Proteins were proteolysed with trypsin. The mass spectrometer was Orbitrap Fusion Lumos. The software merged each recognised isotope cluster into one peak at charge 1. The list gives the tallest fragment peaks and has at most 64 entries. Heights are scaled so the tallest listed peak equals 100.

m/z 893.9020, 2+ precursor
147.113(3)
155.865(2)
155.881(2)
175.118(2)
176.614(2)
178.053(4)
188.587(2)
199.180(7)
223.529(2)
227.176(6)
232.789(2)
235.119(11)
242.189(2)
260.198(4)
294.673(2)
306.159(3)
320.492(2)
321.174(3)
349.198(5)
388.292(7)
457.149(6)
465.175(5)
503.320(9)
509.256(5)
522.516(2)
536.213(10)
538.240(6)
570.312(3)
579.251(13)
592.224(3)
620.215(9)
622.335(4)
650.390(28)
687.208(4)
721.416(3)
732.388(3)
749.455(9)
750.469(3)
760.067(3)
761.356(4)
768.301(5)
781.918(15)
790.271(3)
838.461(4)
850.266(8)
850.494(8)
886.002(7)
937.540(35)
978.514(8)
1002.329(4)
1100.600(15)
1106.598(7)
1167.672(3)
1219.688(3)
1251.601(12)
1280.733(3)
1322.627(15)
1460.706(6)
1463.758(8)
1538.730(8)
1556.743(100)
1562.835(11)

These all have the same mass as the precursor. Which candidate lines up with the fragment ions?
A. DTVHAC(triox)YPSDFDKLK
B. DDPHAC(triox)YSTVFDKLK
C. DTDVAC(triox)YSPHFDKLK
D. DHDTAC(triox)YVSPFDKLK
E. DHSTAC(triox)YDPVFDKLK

Answer: B (DDPHAC(triox)YSTVFDKLK). Count the b and y ions that match: 5 for A, 16 for B, 5 for C, 5 for D and 6 for E.

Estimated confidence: high, 90%
Ion assignments: 147.11 = y1; 260.20 = y2; 388.29 = y3; 503.32 = y4; 650.39 = y5; 749.46 = y6; 850.49 = y7; 937.54 = y8; 1100.60 = y9; 1251.60 = y10; 1322.63 = y11; 1556.74 = y13; 465.18 = b4; 536.21 = b5; 687.21 = b6; 850.27 = b7; 1538.73 = y13-H2O; 235.12 = int(PH); 306.16 = int(PHA); 457.15 = int(PHAC(triox)); 620.22 = int(PHAC(triox)Y)